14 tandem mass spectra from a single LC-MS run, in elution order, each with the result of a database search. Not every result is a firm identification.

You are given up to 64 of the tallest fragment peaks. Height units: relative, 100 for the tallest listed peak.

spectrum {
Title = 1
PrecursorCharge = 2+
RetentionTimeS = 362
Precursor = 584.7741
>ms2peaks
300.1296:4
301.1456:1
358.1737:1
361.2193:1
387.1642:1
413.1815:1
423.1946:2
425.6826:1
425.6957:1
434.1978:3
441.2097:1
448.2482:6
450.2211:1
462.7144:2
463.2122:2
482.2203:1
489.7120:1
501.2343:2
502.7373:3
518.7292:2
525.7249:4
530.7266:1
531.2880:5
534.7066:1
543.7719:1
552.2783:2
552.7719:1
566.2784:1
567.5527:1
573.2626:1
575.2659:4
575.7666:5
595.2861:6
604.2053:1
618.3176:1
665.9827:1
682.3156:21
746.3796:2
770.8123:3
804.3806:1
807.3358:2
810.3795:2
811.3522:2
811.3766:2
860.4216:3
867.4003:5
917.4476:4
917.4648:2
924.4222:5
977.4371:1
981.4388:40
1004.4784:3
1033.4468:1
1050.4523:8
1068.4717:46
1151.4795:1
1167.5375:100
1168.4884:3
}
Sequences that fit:
#1 VSGGGQSM[Oxidation]SSVR via the M+1 peak (very high)
Mods: oxidation on M8; Explained intensity: 87%; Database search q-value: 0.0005; Measured neutral mass: 1167.534 Da (M+1 peak)
Peaks accounted for: 1167.5375 prec, 1068.4717 y11, 981.4388 y10, 682.3156 y6, 1050.4523 y11-H2O, 595.2861 y5, 448.2482 y4, 575.7666 prec-NH3²⁺, 924.4222 y9, 867.4003 y8, 531.2880 y5-CH4SO, 300.1296 int. GGGQ, 917.4476 y10-CH4SO, 575.2659 prec-H2O²⁺, 1004.4784 y11-CH4SO, 434.1978 y8²⁺, 860.4216 y9-CH4SO, 811.3766 y7 13C, 463.2122 y9²⁺ 13C, 810.3795 y7, 462.7144 y9²⁺, 552.2783 prec-CH4SO²⁺, 746.3796 y7-CH4SO, 807.3358 b9, 301.1456 b4, 358.1737 b5, 573.2626 b7, 618.3176 y6-CH4SO, 482.2203 y10-H2O²⁺, 361.2193 y3, 425.6957 y8-NH3²⁺

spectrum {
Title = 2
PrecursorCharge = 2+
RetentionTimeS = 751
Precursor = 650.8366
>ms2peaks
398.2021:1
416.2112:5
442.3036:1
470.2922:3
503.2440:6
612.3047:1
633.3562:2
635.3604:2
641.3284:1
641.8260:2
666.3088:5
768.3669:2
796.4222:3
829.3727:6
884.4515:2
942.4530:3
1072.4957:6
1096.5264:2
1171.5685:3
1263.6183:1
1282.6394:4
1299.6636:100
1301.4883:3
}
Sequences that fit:
#1 KVELYYSPDGK via the M+2 peak (very high)
Mods: none; Explained intensity: 24%; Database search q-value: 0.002; Measured neutral mass: 1299.659 Da (M+2 peak)
Peaks accounted for: 829.3727 y7, 503.2440 y5, 416.2112 y4, 666.3088 y6, 942.4530 y8, 470.2922 b4, 796.4222 b6, 633.3562 b5, 641.8260 prec-NH3²⁺ 13C, 398.2021 y4-H2O, 442.3036 a4, 641.3284 prec-NH3²⁺

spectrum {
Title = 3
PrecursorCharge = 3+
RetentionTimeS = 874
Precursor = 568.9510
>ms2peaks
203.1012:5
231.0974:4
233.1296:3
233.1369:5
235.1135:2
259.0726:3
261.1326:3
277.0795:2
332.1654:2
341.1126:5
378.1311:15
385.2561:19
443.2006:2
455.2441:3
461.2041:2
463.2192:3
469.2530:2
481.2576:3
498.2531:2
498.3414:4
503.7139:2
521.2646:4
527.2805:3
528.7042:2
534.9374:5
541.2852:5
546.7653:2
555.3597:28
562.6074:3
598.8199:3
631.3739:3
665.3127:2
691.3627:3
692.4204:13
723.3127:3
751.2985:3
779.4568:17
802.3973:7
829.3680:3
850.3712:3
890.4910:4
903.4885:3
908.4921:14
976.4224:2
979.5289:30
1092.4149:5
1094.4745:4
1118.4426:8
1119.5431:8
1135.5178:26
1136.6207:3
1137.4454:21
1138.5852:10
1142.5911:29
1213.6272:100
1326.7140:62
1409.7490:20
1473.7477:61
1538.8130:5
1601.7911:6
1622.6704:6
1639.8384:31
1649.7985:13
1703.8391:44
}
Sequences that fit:
#1 TEM[Oxidation]IAYAESHGIPIR via the M+1 peak (very high)
Mods: oxidation on M3; Explained intensity: 68%; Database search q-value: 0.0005; Measured neutral mass: 1703.831 Da (M+1 peak)
Peaks accounted for: 1213.6272 y11, 1326.7140 y12, 1473.7477 y13, 1703.8391 prec, 979.5289 y9, 1142.5911 y10, 555.3597 y5, 1409.7490 y13-CH4SO, 385.2561 y3, 779.4568 y7, 378.1311 b3, 908.4921 y8, 692.4204 y6, 534.9374 y14³⁺, 203.1012 a2, 890.4910 y8-H2O, 231.0974 b2, 498.3414 y4, 562.6074 prec-H2O³⁺, 481.2576 y9-H2O²⁺, 332.1654 int. M[Oxidation]IA, 461.2041 int. EM[Oxidation]IA, 498.2531 b5-CH4SO

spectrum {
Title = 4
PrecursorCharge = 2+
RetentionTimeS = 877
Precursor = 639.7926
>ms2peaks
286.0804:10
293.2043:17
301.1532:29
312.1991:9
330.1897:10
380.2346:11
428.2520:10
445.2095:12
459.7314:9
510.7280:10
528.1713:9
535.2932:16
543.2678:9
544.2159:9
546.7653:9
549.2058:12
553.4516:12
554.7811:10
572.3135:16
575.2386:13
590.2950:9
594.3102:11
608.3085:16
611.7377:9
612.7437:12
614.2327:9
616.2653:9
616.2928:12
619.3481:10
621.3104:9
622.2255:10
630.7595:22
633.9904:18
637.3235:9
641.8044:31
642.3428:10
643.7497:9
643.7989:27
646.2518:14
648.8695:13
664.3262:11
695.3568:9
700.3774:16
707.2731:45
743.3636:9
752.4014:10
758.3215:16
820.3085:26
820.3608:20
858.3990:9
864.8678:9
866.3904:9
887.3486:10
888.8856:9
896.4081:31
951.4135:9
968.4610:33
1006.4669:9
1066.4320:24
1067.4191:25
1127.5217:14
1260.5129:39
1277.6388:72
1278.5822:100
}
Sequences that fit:
#1 IVDMLENC[Carbamidomethyl]ER (moderate)
Measured neutral mass: 1277.571 Da
Peaks accounted for: 1278.5822 prec, 707.2731 y5, 1066.4320 y8, 820.3608 y6, 572.3135 b5, 951.4135 y7

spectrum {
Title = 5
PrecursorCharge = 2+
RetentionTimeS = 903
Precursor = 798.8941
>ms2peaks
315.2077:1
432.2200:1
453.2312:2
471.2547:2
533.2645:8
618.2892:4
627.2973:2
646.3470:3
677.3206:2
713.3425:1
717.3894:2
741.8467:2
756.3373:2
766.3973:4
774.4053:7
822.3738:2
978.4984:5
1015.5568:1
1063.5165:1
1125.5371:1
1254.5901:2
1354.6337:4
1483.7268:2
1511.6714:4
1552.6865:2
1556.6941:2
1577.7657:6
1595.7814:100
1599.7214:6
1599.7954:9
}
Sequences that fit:
#1 LGATQM[Oxidation]GFGAITEQR via the M+1 peak (very high)
Mods: oxidation on M6; Explained intensity: 78%; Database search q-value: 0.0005; Measured neutral mass: 1595.774 Da (M+1 peak)
Peaks accounted for: 1595.7814 prec, 533.2645 y4, 774.4053 y7, 978.4984 y9, 1354.6337 y12, 618.2892 b6, 766.3973 prec-CH4SO²⁺, 646.3470 y5, 471.2547 b5, 627.2973 y11²⁺, 717.3894 y6, 822.3738 b8, 741.8467 y14²⁺, 432.2200 y3, 713.3425 y13²⁺, 1063.5165 b11, 1125.5371 y10

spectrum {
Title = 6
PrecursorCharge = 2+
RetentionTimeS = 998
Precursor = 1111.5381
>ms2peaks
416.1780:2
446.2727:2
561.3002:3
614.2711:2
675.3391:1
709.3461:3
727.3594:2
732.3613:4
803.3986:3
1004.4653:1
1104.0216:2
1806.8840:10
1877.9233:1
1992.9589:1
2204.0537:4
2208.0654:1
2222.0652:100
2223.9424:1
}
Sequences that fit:
#1 GTADAPTLNYNSITAGNN[Deamidated]GTLR (very high)
Mods: deamidation on N18; Explained intensity: 95%; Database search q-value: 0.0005; Measured neutral mass: 2221.062 Da
Peaks accounted for: 2222.0652 prec, 1806.8840 y17, 732.3613 y7, 561.3002 y5, 803.3986 y8, 709.3461 b8-H2O, 727.3594 b8, 446.2727 y4, 614.2711 b7, 416.1780 b5, 1004.4653 b10, 1877.9233 y18, 675.3391 y6, 1992.9589 y19

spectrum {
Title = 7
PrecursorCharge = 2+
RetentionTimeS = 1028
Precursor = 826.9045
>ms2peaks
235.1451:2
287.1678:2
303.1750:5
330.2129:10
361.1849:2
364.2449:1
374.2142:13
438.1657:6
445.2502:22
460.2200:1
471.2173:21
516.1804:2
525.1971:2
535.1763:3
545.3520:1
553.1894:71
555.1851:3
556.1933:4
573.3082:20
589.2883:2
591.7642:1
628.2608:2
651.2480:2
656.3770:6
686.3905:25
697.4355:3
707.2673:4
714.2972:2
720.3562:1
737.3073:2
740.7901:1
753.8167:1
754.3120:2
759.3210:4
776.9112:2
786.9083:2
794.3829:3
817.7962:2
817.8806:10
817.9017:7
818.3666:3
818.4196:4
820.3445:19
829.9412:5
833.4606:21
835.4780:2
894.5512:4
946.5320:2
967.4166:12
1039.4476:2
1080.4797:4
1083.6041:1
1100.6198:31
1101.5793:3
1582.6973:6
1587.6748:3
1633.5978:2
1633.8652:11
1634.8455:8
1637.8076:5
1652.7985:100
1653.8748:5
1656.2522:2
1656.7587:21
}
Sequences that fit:
#1 KASC[Trioxidation]DPGLFLQAAQR (high)
Mods: trioxidation on C4; Explained intensity: 67%; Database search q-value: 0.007; Measured neutral mass: 1651.794 Da
Peaks accounted for: 1652.7985 prec, 553.1894 b5, 1100.6198 y10, 686.3905 y6, 445.2502 y4, 833.4606 y7, 573.3082 y5, 820.3445 b8, 374.2142 y3, 967.4166 b9, 817.9017 prec-H2O²⁺, 438.1657 b4, 656.3770 int. PGLFLQ, 303.1750 y2, 707.2673 b7, 535.1763 b5-H2O, 525.1971 a5, 946.5320 y8, 287.1678 b3, 1083.6041 y10-NH3

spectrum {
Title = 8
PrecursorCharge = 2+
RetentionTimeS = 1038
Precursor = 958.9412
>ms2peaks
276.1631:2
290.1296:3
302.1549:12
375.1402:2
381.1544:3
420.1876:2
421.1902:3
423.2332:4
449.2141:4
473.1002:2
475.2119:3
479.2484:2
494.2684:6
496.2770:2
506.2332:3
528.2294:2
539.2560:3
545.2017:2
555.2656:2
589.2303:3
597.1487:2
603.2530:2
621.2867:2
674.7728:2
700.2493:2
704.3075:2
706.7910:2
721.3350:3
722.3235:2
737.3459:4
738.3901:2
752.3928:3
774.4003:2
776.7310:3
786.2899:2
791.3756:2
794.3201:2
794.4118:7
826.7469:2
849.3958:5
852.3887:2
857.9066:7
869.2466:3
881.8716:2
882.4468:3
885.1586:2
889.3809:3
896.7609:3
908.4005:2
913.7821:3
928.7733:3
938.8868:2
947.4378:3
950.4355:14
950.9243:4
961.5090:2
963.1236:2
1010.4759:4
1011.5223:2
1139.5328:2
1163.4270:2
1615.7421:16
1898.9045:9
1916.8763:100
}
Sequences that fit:
#1 AMVFGNTGEESGSGVAFTR (very high)
Mods: none; Explained intensity: 63%; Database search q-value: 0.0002; Measured neutral mass: 1915.868 Da; Termini: one end was not made by the enzyme
Peaks accounted for: 1916.8763 prec, 1615.7421 y16, 950.4355 prec-NH3²⁺, 302.1549 b3, 794.4118 y8, 857.9066 y17²⁺, 494.2684 y4, 849.3958 y17-NH3²⁺, 1010.4759 y10, 449.2141 b4, 423.2332 y3, 721.3350 b7, 506.2332 b5, 889.3809 b9-H2O, 276.1631 y2, 1139.5328 y11, 603.2530 b6-NH3, 420.1876 int. FGNT, 704.3075 b7-NH3

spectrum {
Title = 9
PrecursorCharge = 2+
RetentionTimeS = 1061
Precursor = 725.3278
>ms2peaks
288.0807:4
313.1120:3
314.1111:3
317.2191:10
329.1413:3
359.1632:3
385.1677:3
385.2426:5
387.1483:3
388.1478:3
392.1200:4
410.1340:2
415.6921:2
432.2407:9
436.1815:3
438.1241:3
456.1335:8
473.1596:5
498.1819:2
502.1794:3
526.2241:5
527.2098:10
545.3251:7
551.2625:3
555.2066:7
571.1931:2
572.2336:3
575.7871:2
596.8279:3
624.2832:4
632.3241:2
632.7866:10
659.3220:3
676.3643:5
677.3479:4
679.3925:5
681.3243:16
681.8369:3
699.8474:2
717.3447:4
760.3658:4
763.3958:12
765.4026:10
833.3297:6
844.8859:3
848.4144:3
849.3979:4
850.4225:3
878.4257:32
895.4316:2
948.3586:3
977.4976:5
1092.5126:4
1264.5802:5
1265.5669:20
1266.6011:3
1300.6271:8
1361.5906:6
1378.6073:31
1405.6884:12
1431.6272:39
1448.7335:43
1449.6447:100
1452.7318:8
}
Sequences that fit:
#1 ANN[Deamidated]GDVDSMLDLGK (high)
Mods: deamidation on N3; Explained intensity: 49%; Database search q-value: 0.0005; Measured neutral mass: 1448.641 Da
Peaks accounted for: 1449.6447 prec, 878.4257 y8, 1378.6073 y13, 763.3958 y7, 317.2191 y3, 632.7866 y12²⁺, 432.2407 y4, 456.1335 b5-NH3, 545.3251 y5, 555.2066 b6-NH3, 1361.5906 y13-NH3, 1264.5802 y12, 473.1596 b5, 676.3643 y6, 977.4976 y9, 288.0807 int. N[Deamidated]GD, 1092.5126 y10, 624.2832 y12-NH3²⁺, 572.2336 b6, 387.1483 int. N[Deamidated]GDV

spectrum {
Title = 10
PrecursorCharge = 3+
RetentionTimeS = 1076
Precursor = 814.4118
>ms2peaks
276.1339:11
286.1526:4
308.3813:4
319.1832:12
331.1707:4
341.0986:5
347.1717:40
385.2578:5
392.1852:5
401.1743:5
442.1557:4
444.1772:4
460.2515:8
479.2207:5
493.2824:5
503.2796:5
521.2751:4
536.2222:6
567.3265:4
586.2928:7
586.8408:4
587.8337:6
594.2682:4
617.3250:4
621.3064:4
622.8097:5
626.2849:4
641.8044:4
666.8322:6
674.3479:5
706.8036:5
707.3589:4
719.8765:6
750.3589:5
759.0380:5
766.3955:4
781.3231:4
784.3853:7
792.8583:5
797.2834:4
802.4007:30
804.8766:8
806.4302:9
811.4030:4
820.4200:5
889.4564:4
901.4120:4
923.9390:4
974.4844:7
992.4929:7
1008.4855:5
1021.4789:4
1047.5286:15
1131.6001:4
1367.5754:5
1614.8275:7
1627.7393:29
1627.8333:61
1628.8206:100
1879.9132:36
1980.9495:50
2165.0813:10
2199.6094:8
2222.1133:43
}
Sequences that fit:
#1 AFGAITNQNIHDALTAQGVEVDR via the M+1 peak (very high)
Mods: none; Explained intensity: 39%; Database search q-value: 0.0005; Measured neutral mass: 2440.214 Da (M+1 peak)
Peaks accounted for: 1980.9495 y18, 2222.1133 y21, 347.1717 b4, 1879.9132 y17, 802.4007 y7, 1047.5286 y19²⁺, 276.1339 b3, 2165.0813 y20, 460.2515 b5, 974.4844 y9, 784.3853 b15²⁺, 674.3479 y6, 811.4030 b16-NH3²⁺, 641.8044 b12²⁺, 617.3250 y5

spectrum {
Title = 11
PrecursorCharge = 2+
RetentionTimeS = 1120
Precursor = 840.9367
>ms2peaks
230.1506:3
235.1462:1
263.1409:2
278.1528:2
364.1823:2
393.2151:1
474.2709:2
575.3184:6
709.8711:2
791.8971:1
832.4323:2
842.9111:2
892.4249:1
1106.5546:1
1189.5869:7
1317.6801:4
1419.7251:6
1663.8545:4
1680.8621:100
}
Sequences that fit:
#1 VYTKPGMDITPTVMK (high)
Mods: none; Explained intensity: 90%; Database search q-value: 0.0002; Measured neutral mass: 1679.859 Da; Termini: one end was not made by the enzyme
Peaks accounted for: 1680.8621 prec, 1189.5869 y11, 575.3184 y5, 1317.6801 y12, 364.1823 b3, 263.1409 b2, 709.8711 y13²⁺, 832.4323 prec-NH3²⁺, 474.2709 b4-H2O, 278.1528 y2, 393.2151 int. YTK, 1106.5546 b10, 235.1462 a2, 892.4249 b8

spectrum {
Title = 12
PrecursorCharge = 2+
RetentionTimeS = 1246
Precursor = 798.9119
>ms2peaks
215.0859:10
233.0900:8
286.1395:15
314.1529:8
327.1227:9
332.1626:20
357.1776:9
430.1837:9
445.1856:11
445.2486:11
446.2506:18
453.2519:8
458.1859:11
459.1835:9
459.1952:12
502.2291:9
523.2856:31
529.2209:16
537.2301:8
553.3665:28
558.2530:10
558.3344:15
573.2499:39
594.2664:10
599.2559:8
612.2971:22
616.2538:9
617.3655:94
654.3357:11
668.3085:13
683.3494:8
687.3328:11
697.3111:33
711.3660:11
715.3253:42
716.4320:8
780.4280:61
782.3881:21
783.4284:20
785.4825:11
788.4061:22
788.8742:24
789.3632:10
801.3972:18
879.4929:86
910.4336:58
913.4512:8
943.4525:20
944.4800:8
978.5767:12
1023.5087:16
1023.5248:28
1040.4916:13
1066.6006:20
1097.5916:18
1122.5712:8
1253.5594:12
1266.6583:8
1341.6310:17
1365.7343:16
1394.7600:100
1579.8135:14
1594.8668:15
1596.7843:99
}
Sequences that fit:
#1 GDLGDASVVYPLLM[Oxidation]K via the M+3 peak (very high)
Mods: oxidation on M14; Explained intensity: 33%; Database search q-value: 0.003; Measured neutral mass: 1595.809 Da (M+3 peak)
Peaks accounted for: 617.3655 y5, 879.4929 y7, 780.4280 y6, 715.3253 b8, 697.3111 b8-H2O, 553.3665 y5-CH4SO, 788.4061 prec-H2O²⁺, 529.2209 b6, 286.1395 b3, 978.5767 y8, 458.1859 b5, 616.2538 b7, 357.1776 int. LGDA, 716.4320 y6-CH4SO

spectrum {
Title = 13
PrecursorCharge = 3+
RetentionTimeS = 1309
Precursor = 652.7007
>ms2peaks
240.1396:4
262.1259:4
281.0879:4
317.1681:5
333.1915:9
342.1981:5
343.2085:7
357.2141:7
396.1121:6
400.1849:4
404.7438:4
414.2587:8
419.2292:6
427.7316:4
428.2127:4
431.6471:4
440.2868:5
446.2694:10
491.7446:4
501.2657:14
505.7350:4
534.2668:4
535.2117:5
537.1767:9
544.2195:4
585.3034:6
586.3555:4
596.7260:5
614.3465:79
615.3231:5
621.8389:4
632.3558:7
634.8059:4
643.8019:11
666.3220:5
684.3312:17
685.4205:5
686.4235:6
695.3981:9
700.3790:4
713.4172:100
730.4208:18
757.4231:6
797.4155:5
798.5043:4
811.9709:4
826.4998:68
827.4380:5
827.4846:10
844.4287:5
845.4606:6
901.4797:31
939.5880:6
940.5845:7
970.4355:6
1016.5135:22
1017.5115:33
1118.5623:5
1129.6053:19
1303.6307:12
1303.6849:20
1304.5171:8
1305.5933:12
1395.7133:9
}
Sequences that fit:
#1 KAETAIVLLDGNGNIIWK via the M+1 peak (very high)
Mods: none; Explained intensity: 64%; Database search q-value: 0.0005; Measured neutral mass: 1955.080 Da (M+1 peak)
Peaks accounted for: 713.4172 b7, 614.3465 b6, 826.4998 b8, 1017.5115 y9 13C, 901.4797 y8, 1016.5135 y9, 1129.6053 y10, 730.4208 y6, 501.2657 b5, 446.2694 y3, 695.3981 b7-H2O, 333.1915 y2, 357.2141 b7²⁺, 940.5845 b9 13C, 686.4235 a7 13C, 939.5880 b9, 827.4380 y7-NH3, 685.4205 a7, 400.1849 int. LDGN, 621.8389 y11²⁺, 798.5043 a8, 586.3555 a6, 811.9709 b16²⁺, 404.7438 b8-H2O²⁺

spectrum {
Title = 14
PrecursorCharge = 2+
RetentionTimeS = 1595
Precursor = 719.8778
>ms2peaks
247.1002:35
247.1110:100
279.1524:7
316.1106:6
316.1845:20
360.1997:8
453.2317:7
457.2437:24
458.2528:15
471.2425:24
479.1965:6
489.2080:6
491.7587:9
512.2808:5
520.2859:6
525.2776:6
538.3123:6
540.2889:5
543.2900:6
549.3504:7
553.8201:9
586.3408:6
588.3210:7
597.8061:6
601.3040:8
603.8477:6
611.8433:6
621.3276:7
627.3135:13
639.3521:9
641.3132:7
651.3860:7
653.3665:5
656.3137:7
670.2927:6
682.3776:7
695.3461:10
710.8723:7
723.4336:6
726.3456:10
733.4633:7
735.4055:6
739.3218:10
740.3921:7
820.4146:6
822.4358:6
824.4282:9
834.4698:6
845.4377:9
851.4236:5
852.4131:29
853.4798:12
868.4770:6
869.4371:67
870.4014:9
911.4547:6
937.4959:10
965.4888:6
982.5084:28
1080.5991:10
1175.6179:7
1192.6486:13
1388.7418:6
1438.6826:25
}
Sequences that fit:
#1 EILDANGGVLPLPM (high)
Mods: none; Explained intensity: 45%; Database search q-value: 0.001; Measured neutral mass: 1437.741 Da; Termini: one end was not made by the enzyme
Peaks accounted for: 247.1110 y2, 869.4371 b9, 852.4131 b9-NH3, 982.5084 b10, 457.2437 y4, 471.2425 b4, 1192.6486 b12, 695.3461 b7-H2O, 360.1997 y3, 453.2317 b4-H2O, 656.3137 b6, 710.8723 prec-H2O²⁺, 1175.6179 b12-NH3, 965.4888 b10-NH3, 851.4236 b9-H2O

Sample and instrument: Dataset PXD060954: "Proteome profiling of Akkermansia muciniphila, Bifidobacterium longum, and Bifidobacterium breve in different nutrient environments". The sample was obtained from Akkermansia muciniphila ATCC BAA-835. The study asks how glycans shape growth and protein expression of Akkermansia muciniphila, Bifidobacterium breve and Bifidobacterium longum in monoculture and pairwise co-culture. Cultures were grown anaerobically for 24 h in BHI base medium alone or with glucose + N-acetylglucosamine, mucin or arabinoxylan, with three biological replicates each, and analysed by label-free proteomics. Conditions of this sample: strain: ATCC BAA-835; treatment: monoculture; medium: BHI base medium; material: cell pellet; time: 24 h. Digestion was done with trypsin. The instrument was timsTOF Pro.